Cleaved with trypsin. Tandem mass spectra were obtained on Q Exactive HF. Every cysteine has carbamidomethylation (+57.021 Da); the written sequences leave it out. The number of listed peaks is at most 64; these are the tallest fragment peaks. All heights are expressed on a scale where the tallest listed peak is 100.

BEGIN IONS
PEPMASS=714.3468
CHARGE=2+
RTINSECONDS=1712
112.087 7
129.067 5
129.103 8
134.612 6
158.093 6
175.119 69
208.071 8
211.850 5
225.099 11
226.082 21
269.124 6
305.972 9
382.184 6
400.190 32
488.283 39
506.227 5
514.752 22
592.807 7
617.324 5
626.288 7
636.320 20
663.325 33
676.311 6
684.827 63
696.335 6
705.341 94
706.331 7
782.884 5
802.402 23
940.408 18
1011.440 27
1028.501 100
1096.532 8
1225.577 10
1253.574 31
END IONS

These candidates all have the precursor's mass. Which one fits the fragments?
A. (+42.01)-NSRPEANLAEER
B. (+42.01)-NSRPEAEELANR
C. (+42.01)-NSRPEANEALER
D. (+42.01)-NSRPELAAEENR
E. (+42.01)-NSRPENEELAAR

C. For the b and y ions, the match counts are 10 for A, 9 for B, 14 for C, 9 for D and 9 for E.

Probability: 0.90
Fragment annotation: immonium R-NH3 112.087, a1 129.067, y1-NH3 158.093, y1 175.119, b2-H2O 226.082, b3-H2O 382.184, b3 400.190, y4 488.283, b9²⁺ 506.227, y9²⁺ 514.752, y10²⁺ 592.807, y5 617.324, b5 626.288, y11²⁺ 636.320, precursor-H2O²⁺ 705.341, y7 802.402, b8 940.408, b9 1011.440, y9 1028.501, a11 1225.577, b11 1253.574